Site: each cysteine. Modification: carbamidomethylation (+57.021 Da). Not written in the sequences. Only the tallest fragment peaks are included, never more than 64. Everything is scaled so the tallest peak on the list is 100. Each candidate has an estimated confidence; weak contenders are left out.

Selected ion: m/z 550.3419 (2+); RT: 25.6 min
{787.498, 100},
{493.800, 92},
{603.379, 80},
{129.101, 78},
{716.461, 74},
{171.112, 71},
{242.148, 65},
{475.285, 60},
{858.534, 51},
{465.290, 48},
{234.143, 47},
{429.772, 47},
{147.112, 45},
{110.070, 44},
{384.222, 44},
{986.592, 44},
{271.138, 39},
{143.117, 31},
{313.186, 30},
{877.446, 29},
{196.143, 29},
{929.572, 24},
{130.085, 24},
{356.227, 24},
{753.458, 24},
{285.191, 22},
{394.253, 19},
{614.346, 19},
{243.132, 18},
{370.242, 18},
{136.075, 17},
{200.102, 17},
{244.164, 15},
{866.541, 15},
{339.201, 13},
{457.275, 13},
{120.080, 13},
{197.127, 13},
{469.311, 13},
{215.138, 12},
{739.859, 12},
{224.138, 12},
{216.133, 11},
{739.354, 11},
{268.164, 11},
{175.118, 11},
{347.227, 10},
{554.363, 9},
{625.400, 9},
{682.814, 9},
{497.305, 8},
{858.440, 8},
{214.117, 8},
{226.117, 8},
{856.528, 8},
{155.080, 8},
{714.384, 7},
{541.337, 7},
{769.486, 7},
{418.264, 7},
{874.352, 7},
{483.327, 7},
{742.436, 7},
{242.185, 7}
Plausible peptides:
1) LGAAAIKGALSK	high
Formula: C49H90N14O14; Error: -6.2 ppm; Explained intensity: 80%; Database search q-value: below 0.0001; Protein's organism: Flavobacterium johnsoniae; Precursor neutral mass: 1098.669 Da; Order not shown by the fragments: none
Peak assignments: 129.101 (y1-H2O), 130.085 (y1-NH3), 143.117 (a2), 147.112 (y1), 171.112 (b2), 200.102 (internal GAA), 214.117 (internal AAA), 216.133 (y2-H2O), 224.138 (b3-H2O), 234.143 (y2), 242.148 (b3), 242.185 (internal IK), 271.138 (internal GAAA), 285.191 (a4), 313.186 (b4), 347.227 (y3), 356.227 (a5), 370.242 (internal AIKG), 384.222 (b5), 394.253 (y8^2), 418.264 (y4), 429.772 (y9^2), 457.275 (y5-H2O), 465.290 (y10^2), 469.311 (a6), 475.285 (y5), 493.800 (y11^2), 497.305 (b6), 541.337 (p-H2O^2), 603.379 (y6), 625.400 (b7), 716.461 (y7), 753.458 (b9), 769.486 (y8-H2O), 787.498 (y8), 858.534 (y9), 866.541 (b10), 929.572 (y10), 986.592 (y11)

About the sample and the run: The sample was sourced from Flavobacterium johnsoniae UW101. Recorded for this sample: strain: UW101; material: soluble fraction; extract: SDS-PAGE gel bands, trypsin digest. The protease used was trypsin. Instrument: Orbitrap Fusion Lumos.